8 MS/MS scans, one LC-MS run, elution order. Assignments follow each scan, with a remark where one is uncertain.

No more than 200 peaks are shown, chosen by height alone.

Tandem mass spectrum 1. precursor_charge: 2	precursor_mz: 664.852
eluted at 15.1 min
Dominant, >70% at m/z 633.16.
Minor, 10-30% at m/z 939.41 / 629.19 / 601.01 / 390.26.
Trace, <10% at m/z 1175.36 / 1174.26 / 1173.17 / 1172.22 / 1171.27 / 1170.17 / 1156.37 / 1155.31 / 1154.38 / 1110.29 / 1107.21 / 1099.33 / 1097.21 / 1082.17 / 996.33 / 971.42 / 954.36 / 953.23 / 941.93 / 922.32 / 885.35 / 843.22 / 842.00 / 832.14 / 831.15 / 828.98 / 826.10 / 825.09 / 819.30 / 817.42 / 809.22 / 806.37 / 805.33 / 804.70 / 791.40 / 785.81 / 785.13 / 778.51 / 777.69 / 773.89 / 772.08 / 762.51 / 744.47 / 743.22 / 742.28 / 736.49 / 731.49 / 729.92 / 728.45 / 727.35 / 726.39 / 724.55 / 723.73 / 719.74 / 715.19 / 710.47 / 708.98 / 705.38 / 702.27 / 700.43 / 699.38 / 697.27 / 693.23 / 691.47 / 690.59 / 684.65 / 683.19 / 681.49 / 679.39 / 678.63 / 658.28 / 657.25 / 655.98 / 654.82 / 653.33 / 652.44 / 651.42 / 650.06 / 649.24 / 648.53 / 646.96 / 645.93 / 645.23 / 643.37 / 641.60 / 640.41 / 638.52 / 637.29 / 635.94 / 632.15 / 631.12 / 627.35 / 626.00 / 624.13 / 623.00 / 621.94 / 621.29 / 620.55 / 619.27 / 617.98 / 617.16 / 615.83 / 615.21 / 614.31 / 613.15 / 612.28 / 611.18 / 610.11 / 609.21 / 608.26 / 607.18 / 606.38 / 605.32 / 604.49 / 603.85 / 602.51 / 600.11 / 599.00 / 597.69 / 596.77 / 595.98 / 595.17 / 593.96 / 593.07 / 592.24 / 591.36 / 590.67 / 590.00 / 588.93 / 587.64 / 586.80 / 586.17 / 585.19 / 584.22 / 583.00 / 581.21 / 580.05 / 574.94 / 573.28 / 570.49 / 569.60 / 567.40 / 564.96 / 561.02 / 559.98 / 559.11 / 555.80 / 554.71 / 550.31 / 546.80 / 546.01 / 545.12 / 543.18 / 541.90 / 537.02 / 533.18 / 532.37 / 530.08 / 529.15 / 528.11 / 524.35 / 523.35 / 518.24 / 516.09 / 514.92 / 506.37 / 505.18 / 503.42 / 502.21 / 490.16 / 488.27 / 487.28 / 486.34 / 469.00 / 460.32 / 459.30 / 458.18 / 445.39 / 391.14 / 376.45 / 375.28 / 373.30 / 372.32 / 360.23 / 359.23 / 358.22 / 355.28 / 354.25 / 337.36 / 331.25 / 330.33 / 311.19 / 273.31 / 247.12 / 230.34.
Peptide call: [+229.1629]-TGGM[+15.9949]VDM[+15.9949]K[+229.1629]
Confidence: strong
Runners-up: none
PTMs: a TMT 6/10/11-plex tag on the N-terminus, oxidation on M4, oxidation on M7 and a TMT 6/10/11-plex tag on K8
Calculated mass: 1327.6882 Da
Observed mass: 1327.689 Da
Annotated peaks:
523.35 y2+
524.35 y2+ iso1
655.98 parent-H2O++
806.37 b6+

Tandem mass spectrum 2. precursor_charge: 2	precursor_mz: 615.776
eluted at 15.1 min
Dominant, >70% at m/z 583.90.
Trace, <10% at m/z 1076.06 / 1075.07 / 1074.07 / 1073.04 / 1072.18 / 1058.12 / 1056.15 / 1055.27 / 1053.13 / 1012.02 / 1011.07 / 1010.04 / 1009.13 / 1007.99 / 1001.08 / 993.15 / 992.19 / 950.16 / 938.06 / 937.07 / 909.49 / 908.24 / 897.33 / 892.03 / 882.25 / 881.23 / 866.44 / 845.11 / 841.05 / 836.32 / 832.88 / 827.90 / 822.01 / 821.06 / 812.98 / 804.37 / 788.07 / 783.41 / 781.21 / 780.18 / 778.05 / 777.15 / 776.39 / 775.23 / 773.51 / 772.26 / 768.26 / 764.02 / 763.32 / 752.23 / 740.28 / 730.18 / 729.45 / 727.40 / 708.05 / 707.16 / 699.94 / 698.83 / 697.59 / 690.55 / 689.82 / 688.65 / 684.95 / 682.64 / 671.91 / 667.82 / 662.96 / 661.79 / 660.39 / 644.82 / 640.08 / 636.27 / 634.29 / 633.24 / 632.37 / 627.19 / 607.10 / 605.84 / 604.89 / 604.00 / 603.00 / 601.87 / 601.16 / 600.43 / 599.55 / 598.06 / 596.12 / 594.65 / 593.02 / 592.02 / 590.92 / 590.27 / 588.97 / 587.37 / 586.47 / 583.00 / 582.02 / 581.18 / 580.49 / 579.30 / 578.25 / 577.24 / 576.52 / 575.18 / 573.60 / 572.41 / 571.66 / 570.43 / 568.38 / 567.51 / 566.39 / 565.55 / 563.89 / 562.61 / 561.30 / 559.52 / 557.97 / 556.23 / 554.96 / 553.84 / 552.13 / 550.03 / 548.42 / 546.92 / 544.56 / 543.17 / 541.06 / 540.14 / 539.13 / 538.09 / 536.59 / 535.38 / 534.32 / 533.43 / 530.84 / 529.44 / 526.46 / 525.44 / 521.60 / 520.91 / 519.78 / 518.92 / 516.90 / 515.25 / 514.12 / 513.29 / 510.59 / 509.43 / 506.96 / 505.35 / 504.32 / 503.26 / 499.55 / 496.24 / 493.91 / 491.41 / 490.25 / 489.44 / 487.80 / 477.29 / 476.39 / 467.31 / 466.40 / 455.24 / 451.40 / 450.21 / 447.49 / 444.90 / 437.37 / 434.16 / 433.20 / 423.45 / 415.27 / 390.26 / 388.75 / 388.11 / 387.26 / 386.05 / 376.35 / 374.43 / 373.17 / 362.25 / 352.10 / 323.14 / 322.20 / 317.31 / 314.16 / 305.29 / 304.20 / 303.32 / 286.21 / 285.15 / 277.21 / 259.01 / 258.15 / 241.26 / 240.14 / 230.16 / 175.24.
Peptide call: [+229.1629]-C[+57.0215]NEFEM[+15.9949]R
Confidence: strong
Runners-up: none
PTMs: a TMT 6/10/11-plex tag on the N-terminus, carbamidomethylation on C1 and oxidation on M6
Calculated mass: 1229.5372 Da
Observed mass: 1229.537 Da
Annotated peaks:
909.49 b5+

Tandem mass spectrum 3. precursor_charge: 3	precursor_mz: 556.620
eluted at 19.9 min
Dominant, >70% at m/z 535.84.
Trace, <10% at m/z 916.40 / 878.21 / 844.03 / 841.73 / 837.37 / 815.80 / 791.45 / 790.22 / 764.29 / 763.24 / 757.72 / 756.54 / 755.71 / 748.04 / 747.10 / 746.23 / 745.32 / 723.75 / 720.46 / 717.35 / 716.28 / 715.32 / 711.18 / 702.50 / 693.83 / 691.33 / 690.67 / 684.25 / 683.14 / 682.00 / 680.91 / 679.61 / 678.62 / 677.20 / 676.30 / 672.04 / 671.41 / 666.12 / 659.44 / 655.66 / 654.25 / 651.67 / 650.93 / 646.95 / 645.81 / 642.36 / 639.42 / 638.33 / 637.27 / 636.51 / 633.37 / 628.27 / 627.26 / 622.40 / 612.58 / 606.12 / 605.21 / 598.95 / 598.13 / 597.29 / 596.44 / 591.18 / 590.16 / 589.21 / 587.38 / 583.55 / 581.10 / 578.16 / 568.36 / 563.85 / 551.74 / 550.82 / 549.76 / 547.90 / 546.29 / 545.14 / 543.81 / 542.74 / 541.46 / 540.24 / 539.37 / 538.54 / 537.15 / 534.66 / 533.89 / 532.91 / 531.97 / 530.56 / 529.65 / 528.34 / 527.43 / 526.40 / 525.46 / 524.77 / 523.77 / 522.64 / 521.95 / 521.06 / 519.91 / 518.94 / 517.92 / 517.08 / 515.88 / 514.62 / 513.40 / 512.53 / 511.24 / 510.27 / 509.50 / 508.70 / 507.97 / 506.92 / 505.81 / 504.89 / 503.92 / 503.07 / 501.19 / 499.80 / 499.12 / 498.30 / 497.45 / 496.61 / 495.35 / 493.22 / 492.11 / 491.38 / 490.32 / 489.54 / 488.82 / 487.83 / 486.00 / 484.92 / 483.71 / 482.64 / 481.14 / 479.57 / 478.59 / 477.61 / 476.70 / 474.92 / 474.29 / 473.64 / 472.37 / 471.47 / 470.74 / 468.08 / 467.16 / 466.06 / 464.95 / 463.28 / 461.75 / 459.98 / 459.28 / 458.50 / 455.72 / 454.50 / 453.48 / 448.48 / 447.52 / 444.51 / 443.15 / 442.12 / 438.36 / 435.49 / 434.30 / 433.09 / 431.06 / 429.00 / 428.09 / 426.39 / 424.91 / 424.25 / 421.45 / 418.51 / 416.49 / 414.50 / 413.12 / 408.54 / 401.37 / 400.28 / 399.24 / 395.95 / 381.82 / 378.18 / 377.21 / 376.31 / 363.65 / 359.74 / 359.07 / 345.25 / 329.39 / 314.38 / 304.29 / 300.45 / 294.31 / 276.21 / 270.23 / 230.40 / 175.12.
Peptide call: [+229.1629]-M[+15.9949]LHYDSEGNK[+229.1629]
Confidence: weak
Runners-up: none
Observed mass: 1666.838 Da
Annotated peaks: nothing assigned

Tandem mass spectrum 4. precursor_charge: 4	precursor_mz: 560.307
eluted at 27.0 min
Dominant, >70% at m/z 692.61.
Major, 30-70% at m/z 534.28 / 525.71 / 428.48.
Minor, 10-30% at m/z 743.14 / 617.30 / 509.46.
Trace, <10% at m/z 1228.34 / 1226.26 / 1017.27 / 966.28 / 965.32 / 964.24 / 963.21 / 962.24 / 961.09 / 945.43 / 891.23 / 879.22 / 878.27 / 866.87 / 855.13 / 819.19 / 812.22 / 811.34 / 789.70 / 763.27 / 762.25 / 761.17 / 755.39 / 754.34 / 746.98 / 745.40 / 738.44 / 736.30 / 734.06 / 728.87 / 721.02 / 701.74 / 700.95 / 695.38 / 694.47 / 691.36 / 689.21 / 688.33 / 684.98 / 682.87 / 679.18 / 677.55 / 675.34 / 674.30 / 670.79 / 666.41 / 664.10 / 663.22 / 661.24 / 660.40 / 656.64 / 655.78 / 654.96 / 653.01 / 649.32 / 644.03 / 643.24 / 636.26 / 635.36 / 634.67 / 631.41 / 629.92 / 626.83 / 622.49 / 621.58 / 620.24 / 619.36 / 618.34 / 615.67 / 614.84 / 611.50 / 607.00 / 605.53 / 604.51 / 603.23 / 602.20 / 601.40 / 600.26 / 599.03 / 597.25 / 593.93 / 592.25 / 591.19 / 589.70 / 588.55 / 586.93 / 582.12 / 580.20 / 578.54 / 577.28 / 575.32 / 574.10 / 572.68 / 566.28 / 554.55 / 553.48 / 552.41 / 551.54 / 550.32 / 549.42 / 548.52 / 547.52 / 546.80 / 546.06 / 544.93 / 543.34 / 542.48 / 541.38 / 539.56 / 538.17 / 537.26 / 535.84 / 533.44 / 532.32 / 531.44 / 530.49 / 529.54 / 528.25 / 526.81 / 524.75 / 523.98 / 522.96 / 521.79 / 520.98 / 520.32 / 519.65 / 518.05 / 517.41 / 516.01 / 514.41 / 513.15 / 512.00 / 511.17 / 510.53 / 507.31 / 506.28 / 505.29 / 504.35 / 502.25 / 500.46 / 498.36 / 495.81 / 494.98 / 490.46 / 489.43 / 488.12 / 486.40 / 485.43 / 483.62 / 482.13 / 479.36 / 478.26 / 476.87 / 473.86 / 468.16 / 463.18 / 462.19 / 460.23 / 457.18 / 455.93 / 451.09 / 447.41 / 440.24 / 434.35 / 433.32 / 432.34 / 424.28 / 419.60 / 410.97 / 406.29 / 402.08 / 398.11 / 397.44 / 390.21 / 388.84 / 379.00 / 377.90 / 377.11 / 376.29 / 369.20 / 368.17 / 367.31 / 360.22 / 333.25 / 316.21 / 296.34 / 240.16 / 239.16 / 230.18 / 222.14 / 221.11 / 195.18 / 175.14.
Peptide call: [+229.1629]-FEPGK[+229.1629]PPGDTHGQVGTR
Confidence: very strong
Runners-up: none
PTMs: a TMT 6/10/11-plex tag on the N-terminus and a TMT 6/10/11-plex tag on K5
Calculated mass: 2237.1959 Da
Observed mass: 2237.199 Da
Annotated peaks:
377.90 y7++
428.48 y8++
432.34 y4+
433.32 y4+ iso1
506.28 b2+
507.31 b2+ iso1
509.46 b5++
578.54 y15+++
603.23 b3+
611.50 y12++
617.30 y6+
618.34 y6+ iso1
692.61 b9++
734.06 b10-H2O++
743.14 b10++

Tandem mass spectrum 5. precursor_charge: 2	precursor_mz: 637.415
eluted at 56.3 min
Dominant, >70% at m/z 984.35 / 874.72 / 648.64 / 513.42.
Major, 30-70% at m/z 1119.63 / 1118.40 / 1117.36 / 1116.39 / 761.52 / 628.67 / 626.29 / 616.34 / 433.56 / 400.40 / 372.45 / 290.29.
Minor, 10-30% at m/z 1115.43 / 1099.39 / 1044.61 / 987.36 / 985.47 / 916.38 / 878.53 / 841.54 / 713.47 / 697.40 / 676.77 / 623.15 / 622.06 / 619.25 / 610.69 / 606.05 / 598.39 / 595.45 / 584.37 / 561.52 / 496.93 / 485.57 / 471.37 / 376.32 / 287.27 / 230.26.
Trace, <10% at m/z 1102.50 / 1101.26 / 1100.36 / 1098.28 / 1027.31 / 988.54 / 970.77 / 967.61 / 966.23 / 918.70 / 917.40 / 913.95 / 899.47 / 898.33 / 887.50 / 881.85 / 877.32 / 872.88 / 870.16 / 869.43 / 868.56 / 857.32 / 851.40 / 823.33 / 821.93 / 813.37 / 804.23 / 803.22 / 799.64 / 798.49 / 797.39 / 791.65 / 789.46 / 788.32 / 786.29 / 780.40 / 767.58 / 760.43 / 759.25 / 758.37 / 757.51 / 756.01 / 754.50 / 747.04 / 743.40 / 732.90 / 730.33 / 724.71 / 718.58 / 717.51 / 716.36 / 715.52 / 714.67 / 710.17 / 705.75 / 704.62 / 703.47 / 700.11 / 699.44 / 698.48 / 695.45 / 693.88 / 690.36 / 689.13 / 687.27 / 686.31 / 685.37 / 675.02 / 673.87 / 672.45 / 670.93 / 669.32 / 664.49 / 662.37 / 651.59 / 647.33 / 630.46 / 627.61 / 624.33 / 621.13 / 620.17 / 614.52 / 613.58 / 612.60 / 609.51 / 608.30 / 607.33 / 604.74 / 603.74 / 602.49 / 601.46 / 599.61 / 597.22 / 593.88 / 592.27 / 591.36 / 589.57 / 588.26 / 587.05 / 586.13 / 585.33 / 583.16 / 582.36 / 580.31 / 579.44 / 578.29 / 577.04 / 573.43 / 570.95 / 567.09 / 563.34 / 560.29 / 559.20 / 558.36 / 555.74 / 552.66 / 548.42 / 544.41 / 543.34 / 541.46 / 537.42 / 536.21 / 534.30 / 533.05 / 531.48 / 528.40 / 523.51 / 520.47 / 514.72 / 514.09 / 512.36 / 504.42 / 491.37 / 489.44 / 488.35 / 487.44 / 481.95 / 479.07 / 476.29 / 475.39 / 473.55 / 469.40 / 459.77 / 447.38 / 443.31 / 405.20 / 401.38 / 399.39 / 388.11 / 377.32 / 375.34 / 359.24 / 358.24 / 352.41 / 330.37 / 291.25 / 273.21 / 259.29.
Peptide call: [+229.1629]-GILISQGK[+229.1629]
Confidence: very strong
Runners-up: none
PTMs: a TMT 6/10/11-plex tag on the N-terminus and a TMT 6/10/11-plex tag on K8
Calculated mass: 1272.8171 Da
Observed mass: 1272.815 Da
Annotated peaks:
259.29 a1+
287.27 b1+
372.45 a2+
376.32 y1+
377.32 y1+ iso1
400.40 b2+
401.38 b2+ iso1
433.56 y2+
485.57 a3+ or y7-H2O++
513.42 b3+
561.52 y3+
626.29 b4+
628.67 parent-H2O++
648.64 y4+
713.47 b5+
761.52 y5+
841.54 b6+
874.72 y6+

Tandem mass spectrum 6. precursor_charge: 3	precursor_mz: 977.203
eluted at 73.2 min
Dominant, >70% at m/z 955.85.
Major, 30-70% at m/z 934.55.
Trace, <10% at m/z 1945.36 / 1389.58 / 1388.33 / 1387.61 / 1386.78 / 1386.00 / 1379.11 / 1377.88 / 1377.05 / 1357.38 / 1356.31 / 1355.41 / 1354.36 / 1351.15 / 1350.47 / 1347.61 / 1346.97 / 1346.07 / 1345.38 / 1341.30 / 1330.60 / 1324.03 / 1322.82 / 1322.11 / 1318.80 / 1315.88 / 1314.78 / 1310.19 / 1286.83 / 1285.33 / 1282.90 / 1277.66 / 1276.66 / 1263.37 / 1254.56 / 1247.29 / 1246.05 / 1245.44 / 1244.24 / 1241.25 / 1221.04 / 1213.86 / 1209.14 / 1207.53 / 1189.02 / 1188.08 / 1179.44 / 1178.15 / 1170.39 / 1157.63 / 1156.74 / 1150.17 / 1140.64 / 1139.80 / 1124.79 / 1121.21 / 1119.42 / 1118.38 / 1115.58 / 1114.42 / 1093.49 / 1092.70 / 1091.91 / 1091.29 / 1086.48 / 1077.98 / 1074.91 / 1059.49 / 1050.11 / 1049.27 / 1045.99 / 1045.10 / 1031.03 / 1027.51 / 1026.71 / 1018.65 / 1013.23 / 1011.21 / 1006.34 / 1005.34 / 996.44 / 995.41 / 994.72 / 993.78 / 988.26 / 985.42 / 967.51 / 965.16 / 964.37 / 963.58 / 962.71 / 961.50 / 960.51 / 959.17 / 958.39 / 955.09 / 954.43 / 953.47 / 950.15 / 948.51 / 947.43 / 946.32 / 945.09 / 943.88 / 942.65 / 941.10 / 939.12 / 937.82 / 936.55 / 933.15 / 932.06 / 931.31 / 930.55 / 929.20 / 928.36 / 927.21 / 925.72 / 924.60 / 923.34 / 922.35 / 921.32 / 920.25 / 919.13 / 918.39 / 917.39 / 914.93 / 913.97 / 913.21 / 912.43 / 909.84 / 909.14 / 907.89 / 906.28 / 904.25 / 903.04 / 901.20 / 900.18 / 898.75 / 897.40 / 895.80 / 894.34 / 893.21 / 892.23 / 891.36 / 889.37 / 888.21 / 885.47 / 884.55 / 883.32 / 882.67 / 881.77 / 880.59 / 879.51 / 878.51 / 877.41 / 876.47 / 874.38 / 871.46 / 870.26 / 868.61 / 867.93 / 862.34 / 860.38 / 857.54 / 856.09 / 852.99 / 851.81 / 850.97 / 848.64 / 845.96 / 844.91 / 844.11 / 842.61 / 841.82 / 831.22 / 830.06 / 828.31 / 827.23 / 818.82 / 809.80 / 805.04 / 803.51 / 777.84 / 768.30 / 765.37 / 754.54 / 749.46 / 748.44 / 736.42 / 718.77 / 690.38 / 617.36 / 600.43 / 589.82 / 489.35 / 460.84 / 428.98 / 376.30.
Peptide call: [+229.1629]-AM[+15.9949]K[+229.1629]DEEK[+229.1629]M[+15.9949]ELQEMQLK[+229.1629]
Confidence: weak
Runners-up: [+229.1629]-AM[+15.9949]K[+229.1629]DEEK[+229.1629]M[+15.9949]EIQEMQLK[+229.1629] (very weak); [+229.1629]-AM[+15.9949]K[+229.1629]DEEK[+229.1629]MELQEM[+15.9949]QLK[+229.1629] (very weak)
Observed mass: 2928.587 Da
Annotated peaks, taking the likeliest candidate:
941.10 y11++

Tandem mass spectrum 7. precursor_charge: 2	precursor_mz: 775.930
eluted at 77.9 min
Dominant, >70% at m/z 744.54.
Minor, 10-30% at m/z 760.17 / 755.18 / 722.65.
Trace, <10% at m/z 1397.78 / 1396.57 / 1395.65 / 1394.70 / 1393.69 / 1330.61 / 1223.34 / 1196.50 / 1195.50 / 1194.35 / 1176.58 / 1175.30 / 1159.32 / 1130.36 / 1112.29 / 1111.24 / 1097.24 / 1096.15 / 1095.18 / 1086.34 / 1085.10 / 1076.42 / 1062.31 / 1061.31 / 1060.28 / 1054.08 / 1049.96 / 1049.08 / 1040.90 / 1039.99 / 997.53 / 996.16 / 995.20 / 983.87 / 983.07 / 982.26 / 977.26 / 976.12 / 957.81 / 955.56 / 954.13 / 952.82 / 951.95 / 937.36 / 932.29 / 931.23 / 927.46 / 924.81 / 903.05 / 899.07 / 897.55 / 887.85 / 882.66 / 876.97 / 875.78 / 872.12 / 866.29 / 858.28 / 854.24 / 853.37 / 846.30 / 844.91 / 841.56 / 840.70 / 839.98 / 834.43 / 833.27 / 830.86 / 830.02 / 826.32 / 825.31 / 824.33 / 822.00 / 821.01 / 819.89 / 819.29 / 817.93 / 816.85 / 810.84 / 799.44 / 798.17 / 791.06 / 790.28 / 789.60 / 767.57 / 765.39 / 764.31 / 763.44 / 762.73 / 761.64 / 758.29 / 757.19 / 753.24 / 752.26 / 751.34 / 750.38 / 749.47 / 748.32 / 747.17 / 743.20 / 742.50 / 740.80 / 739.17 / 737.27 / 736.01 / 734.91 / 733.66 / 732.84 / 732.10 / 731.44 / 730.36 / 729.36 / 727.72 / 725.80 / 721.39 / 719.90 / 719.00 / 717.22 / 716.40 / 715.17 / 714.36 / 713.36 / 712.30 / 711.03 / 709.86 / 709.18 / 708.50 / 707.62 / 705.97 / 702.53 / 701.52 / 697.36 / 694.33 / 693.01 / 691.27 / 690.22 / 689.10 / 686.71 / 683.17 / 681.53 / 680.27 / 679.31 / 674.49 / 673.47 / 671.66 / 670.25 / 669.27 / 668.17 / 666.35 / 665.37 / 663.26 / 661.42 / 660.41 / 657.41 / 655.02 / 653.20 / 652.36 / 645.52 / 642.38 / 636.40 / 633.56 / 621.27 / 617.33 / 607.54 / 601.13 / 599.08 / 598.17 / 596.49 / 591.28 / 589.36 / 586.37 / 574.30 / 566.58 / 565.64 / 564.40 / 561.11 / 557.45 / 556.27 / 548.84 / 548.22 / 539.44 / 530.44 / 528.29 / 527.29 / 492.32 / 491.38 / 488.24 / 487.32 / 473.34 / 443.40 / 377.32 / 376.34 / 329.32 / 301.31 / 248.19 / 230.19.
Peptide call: [+229.1629]-VNLLEM[+15.9949]DDK[+229.1629]
Confidence: strong
Runners-up: none
PTMs: a TMT 6/10/11-plex tag on the N-terminus, oxidation on M6 and a TMT 6/10/11-plex tag on K9
Calculated mass: 1549.8427 Da
Observed mass: 1549.845 Da
Annotated peaks:
376.34 y1+
377.32 y1+ iso1
491.38 y2+
669.27 b4+

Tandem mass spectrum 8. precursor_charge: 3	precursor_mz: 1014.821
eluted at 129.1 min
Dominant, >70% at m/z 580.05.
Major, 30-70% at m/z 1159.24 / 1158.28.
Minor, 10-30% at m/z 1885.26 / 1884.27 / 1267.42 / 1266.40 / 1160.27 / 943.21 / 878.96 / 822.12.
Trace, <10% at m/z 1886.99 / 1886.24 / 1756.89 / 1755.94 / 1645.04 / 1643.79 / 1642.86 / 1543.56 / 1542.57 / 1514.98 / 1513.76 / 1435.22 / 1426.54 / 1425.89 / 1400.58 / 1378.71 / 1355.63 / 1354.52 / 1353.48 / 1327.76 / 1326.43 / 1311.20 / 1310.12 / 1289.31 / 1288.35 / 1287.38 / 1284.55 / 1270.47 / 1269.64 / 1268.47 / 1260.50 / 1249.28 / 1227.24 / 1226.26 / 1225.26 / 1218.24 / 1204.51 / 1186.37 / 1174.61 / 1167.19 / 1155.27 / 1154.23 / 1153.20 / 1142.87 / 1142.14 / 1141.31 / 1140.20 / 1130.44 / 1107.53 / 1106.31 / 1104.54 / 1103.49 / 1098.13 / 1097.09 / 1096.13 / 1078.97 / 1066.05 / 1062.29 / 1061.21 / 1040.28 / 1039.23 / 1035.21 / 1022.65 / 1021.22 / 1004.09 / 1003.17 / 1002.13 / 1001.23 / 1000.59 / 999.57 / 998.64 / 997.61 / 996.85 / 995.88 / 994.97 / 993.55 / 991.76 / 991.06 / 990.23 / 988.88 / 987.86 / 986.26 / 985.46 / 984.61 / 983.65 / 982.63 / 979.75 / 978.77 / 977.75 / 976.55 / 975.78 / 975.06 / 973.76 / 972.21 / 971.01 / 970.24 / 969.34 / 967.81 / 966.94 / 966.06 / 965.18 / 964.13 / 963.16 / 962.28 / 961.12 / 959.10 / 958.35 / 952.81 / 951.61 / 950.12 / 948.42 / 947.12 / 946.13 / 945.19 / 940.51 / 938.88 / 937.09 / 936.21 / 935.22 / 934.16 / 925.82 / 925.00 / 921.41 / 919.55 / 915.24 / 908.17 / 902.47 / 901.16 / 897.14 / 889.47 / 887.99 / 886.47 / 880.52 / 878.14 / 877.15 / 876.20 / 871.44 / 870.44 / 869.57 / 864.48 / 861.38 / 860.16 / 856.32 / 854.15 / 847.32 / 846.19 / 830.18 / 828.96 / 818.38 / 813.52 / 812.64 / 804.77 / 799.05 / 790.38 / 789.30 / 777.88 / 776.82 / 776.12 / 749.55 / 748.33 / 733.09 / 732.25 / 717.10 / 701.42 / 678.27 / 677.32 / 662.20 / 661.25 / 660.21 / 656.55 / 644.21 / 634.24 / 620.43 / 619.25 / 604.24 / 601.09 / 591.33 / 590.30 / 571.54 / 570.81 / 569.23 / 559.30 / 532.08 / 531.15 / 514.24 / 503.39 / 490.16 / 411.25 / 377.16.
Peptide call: [+229.1629]-LSETESYNLSC[+57.0215]ELEPPSESASNTLR
Confidence: very strong
Runners-up: none
PTMs: a TMT 6/10/11-plex tag on the N-terminus and carbamidomethylation on C11
Calculated mass: 3041.4338 Da
Observed mass: 3041.441 Da
Annotated peaks:
580.05 y11++
590.30 y5+
591.33 y5+ iso1
661.25 y6+
662.20 y6+ iso1
748.33 y7+
789.30 b5+
790.38 b5+ iso1
822.12 b12++
876.20 b6+
877.15 y8+
878.14 b13++
934.16 b14-H2O++ or b14-NH3++
943.21 b14++
993.55 y18-H2O++
1039.23 b7+
1040.28 b7+ iso1
1061.21 y10+
1062.29 y10+ iso1
1141.31 y11-NH3+
1142.14 y11-NH3+ iso1
1153.20 b8+
1154.23 b8+ iso1
1158.28 y11+
1159.24 y11+ iso1
1266.40 b9+
1267.42 b9+ iso1
1287.38 y12+
1288.35 y12+ iso1
1353.48 b10+
1354.52 b10+ iso1

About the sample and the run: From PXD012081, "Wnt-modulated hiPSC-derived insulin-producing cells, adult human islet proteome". Species of origin: Homo sapiens. Sample details: run type: fraction series; material: hiPSC-derived pancreatic endocrine cells and adult pancreatic islets (mixed in TMT pool); extract: basic pH reversed-phase peptide fraction. Proteins were digested with trypsin. Fragmentation: CID; instrument: Orbitrap Fusion. Fragment tolerance: 0.5 m/z.